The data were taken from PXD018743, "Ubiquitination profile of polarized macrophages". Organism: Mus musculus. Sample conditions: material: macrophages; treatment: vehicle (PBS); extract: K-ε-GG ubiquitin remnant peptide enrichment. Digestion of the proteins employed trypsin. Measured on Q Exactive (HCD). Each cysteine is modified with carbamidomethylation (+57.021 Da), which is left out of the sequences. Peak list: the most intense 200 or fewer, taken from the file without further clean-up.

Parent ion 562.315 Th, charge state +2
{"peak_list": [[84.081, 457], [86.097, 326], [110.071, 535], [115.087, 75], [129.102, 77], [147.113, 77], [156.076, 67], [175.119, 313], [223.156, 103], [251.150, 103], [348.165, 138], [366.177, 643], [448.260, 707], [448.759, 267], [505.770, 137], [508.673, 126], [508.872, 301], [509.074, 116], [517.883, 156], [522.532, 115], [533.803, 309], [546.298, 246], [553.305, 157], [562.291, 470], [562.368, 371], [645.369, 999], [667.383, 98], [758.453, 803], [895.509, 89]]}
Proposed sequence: LDHIVK[GG]ER, probability 99%
Elemental formula: C48H82N16O15
Share of listed intensity explained: 66%
Bonds covered: 6 of 7
Source protein: Pescadillo homolog (Pes1, Q9EQ61)
Protein positions: 116-123
Species: Mus musculus
Measured neutral mass: 1122.615 Da
Fragment matches:
- 86.097: imm L/I
- 110.071: imm H
- 175.119: y1
- 223.156: internal-HI-CO
- 251.150: internal-HI
- 348.165: b3-H2O
- 366.177: b3
- 448.260: y6++
- 448.759: y6++ M+1
- 505.770: y7++
- 546.298: y3
- 553.305: prec-H2O++
- 645.369: y4
- 758.453: y5
- 895.509: y6